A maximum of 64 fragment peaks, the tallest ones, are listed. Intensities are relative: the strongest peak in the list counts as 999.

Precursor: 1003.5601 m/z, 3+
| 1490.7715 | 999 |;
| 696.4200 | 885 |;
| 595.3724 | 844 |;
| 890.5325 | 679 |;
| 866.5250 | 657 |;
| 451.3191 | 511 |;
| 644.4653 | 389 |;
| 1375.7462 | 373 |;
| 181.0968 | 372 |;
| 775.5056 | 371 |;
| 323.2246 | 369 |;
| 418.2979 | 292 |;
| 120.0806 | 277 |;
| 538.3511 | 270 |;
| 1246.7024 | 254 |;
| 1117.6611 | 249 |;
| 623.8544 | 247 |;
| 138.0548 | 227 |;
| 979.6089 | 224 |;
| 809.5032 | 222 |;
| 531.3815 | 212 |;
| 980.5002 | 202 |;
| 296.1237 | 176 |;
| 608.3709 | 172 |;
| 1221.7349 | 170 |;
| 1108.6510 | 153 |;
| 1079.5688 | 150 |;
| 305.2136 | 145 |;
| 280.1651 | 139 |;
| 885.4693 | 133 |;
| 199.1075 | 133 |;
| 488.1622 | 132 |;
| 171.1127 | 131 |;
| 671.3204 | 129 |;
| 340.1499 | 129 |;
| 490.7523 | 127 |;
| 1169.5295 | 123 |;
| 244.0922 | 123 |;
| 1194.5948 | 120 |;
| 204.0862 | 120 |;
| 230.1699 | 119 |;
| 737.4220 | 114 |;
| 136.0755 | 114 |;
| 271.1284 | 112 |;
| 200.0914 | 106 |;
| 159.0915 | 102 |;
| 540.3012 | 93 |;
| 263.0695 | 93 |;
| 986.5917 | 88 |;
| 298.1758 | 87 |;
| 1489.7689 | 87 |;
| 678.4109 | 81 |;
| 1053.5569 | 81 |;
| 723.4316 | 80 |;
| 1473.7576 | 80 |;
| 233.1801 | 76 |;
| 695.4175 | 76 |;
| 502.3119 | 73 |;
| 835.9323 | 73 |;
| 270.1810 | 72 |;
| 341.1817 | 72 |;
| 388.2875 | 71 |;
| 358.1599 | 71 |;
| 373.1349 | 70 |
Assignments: b10 (1490.77), y4 (696.42), y3 (595.37), b5 (890.53), y6 (866.53), y1 (451.32), b3 (644.47), b9 (1375.75), int(PT-H2O) (181.10), b4 (775.51), b1 (418.30), y2 (538.35), b8 (1246.70), b7 (1117.66), y7 (979.61), y5 (809.50), b2 (531.38), y9 (1221.73), y8 (1108.65), tag ion (305.21), int(PTV-H2O) (280.17), int(PT) (199.11), int(NEED) (488.16), int(LG) (171.11), int(NE) (244.09), int(PTVLE) (540.30), int(PTV) (298.18), y4-H2O (678.41), int(NEE) (373.13)
Putative peptide: [+304.2071]-ILLMDLNEEDPTVLELGITGSK[+304.2071] (prob. 99%)
Mods: a TMTpro tag on the N-terminus and a TMTpro tag on K22
Calculated monoisotopic mass: 3007.6648 Da
Matched intensity: 67%
Backbone bonds with an ion: 18 of 21
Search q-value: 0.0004
From protein: Serum paraoxonase/arylesterase 1 (PON1, P27169)

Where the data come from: Species of origin: Homo sapiens. Digest: trypsin. Spectra from Orbitrap Exploris 480, fragmentation method HCD.